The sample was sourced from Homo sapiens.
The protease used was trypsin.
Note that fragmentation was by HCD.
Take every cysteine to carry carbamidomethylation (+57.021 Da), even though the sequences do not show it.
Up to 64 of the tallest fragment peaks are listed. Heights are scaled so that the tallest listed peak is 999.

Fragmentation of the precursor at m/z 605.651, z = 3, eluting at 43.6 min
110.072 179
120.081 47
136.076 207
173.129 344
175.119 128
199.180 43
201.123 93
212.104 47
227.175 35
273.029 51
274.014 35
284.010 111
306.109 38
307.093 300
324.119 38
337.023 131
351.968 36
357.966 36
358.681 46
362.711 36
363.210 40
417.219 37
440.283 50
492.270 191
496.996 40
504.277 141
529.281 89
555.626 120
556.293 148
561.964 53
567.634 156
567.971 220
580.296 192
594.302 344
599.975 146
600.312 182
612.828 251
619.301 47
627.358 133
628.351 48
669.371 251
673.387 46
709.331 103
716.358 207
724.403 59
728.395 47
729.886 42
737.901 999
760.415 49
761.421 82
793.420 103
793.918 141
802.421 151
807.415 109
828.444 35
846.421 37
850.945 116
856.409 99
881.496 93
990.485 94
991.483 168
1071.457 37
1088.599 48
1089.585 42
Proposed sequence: NPEHLIRVFDQYQR
Probability: 0.99
Other candidates: none
Mods: none; Formula: C81H123N25O23; Theoretical neutral mass: 1813.9224 Da; Share of listed intensity explained: 57%; Backbone bonds with an ion: 10 of 13; From protein: Annexin A9 (ANXA9, O76027); Residues: 226-239; Organism: Homo sapiens; Order taken from the database: R7-V8, Q11-Q13
Peak identities:
  737.901 y11^2
  594.302 y4
  669.371 y10^2
  612.828 y9^2
  567.971 y13^3 13C
  136.076 immonium Y
  492.270 y11^3
  600.312 precursor-NH3^3 13C
  110.072 immonium H
  567.634 y13^3
  802.421 y12^2
  556.293 y8^2
  599.975 precursor-NH3^3
  793.918 y12-NH3^2
  175.119 y1
  850.945 y13^2
  793.420 y12-H2O^2
  709.331 y5
  856.409 y6
  1088.599 b9-H2O
  120.081 immonium F
  212.104 b2
  199.180 int(LI-CO)
  1089.585 b9-NH3
  324.119 b3-NH3
  227.175 int(LI)